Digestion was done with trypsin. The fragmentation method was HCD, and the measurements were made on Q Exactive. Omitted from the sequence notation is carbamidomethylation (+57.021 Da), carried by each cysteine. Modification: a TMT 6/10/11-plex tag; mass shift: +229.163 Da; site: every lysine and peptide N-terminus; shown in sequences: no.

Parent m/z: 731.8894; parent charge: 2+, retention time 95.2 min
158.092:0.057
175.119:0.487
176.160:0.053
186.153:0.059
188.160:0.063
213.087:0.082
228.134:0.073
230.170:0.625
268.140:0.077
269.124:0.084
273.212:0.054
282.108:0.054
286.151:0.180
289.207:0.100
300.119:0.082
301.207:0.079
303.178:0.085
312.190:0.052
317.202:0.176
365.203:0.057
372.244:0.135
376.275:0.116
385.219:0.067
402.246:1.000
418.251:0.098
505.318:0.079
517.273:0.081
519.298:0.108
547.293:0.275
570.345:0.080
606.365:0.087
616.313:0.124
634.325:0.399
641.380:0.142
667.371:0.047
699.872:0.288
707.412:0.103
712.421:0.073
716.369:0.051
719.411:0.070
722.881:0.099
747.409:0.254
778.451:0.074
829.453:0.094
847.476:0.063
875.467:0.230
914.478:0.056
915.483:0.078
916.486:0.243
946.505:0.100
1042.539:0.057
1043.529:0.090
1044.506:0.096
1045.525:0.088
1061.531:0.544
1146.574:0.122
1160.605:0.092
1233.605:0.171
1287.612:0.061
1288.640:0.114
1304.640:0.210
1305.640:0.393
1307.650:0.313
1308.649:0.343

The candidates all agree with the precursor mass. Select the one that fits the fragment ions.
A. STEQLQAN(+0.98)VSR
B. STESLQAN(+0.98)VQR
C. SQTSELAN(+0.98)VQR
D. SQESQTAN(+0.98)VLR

Answer B: STESLQAN(+0.98)VQR. Series b and y, matched ions: 8 for A, 18 for B, 11 for C and 4 for D.

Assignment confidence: almost certain, 99%
Peak identities: y1 +R 175.119, y2 +Q 303.178, y3 +V 402.246, y4 +N(+0.98) 517.273, y6 +QA 716.369, y7 +L 829.453, y8 +S 916.486, y9 +E 1045.525, y10 +T 1146.574, b1 +S 317.202, b2 +T 418.251, b3 +E 547.293, b4 +S 634.325, b5 +L 747.409, b6 +Q 875.467, b7 +A 946.505, b8 +N(+0.98) 1061.531, b9 +V 1160.605, y1-NH3 158.092, y2-NH3 286.151, y3-NH3 385.219, b4-H2O 616.313, b8-H2O 1043.529, b8-NH3 1044.506, a1 289.207, a3 519.298, a5 719.411, a6 847.476, parent-H2O++ 722.881, int. VQ 228.134, tag ion 230.170